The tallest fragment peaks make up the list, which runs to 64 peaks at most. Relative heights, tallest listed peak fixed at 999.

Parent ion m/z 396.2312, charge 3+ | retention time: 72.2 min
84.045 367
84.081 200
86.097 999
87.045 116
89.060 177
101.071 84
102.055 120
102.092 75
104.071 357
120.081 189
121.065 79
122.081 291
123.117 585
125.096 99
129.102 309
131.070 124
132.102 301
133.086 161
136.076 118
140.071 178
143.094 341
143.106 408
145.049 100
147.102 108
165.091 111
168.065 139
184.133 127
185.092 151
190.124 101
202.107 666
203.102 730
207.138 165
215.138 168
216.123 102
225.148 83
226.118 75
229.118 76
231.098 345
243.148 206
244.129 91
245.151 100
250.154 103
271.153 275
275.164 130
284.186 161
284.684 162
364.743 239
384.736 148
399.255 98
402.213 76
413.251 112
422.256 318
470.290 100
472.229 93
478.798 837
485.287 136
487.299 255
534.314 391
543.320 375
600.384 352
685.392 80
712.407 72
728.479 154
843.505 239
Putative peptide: TELDKIRQAL, high
Modifications: none
Molecular formula: C51H91N15O17
Calculated mass: 1185.6717 Da
Error: +0.0 ppm
Matched intensity: 46%
Organism: Homo sapiens
Neutral mass: 1185.672 Da
Order taken from the database: R7-A9
Assignments:
84.045 → Imm-E-H2O
84.081 → Imm-K-NH3
86.097 → Imm-L/I
101.071 → Imm-Q
102.055 → Imm-E
132.102 → y1
203.102 → a2
229.118 → int. LD
231.098 → b2
244.129 → int. DK
364.743 → y6++
413.251 → y7-H2O++
422.256 → y7++
478.798 → y8++
487.299 → y4
534.314 → y9-H2O++
543.320 → y9++
600.384 → y5
728.479 → y6
843.505 → y7

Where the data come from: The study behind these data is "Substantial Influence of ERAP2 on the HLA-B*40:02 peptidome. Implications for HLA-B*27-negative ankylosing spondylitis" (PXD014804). The biological source of the sample is Homo sapiens. Experimental condition: strain: HMy2.C1R transfected with HLA-B*40:02; material: B lymphoblastoid cells; extract: HLA class I-bound peptides (W6/32 immunoaffinity, acid elution). Protease treatment was omitted before the peptides were measured. Note that the data were acquired on Q Exactive with HCD fragmentation.